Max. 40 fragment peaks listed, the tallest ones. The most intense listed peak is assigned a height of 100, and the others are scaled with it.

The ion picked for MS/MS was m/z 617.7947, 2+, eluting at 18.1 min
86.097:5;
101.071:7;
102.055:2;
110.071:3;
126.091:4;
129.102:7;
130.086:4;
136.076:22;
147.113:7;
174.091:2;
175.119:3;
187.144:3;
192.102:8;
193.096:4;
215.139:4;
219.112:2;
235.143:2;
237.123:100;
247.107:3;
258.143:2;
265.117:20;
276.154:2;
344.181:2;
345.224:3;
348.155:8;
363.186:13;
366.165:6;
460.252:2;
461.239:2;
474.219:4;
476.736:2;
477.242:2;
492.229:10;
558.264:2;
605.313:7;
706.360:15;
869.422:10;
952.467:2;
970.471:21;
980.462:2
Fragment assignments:
147.113 y1
276.154 y2
363.186 y3
492.229 y4
605.313 y5
706.360 y6
869.422 y7
970.471 y8
265.117 b2
366.165 b3
129.102 y1-H2O
130.086 y1-NH3
258.143 y2-H2O
474.219 y4-H2O
952.467 y8-H2O
476.736 y8-H2O++
558.264 y9-H2O++
247.107 b2-H2O
348.155 b3-H2O
237.123 a2
187.144 internal TI-CO
215.139 internal TI
344.181 internal TIE
86.097 immonium L/I
102.055 immonium E
136.076 immonium Y
477.242 y8-H2O++ 13C
Candidate: TYTYTIESEK
Probability correct: 99%
Close rivals: -
PTMs: none
Molecular formula: C55H83N11O21
Calculated mass: 1233.5765 Da
Error: -1.3 ppm
Matched intensity: 87%
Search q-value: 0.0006
Protein: Larval serum protein 1 beta chain (Lsp1beta, P11996)
Species: Drosophila melanogaster
Specificity: one end was not made by the enzyme
Residues whose order the peaks leave open: T1-Y2

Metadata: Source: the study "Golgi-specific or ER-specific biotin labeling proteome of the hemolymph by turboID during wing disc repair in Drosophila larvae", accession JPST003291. This sample is of Drosophila melanogaster origin. Sample conditions: material: larval hemolymph; genotype: fat body Mgat2-V5-TurboID (Golgi-targeted); treatment: wing disc ablation. Protein digestion was performed with trypsin. Fragmentation: HCD; instrument: Q Exactive.